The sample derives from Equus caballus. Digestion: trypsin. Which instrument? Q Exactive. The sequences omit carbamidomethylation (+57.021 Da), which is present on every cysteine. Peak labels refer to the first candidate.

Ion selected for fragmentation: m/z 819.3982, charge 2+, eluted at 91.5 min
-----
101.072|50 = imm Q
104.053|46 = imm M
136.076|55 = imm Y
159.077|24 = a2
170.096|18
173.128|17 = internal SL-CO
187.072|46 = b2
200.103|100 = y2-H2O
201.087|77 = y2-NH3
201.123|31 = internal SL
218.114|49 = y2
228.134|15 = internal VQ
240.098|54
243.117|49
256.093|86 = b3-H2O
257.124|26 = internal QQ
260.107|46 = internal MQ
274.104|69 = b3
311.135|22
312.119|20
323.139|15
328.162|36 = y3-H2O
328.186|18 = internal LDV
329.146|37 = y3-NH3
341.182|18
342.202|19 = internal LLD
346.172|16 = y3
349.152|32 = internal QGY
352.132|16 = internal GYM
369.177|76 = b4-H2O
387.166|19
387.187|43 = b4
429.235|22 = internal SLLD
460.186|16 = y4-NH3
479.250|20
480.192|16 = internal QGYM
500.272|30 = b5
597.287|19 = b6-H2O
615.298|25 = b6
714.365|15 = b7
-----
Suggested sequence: DASLLDVVQGYMQQA
Certainty: very strong, 99%
Calculated monoisotopic mass: 1636.7767 Da
Precursor error: +3.2 ppm
Bond coverage: 8 of 14
Neutral mass: 1636.782 Da
Peptide ends: one end was not made by the enzyme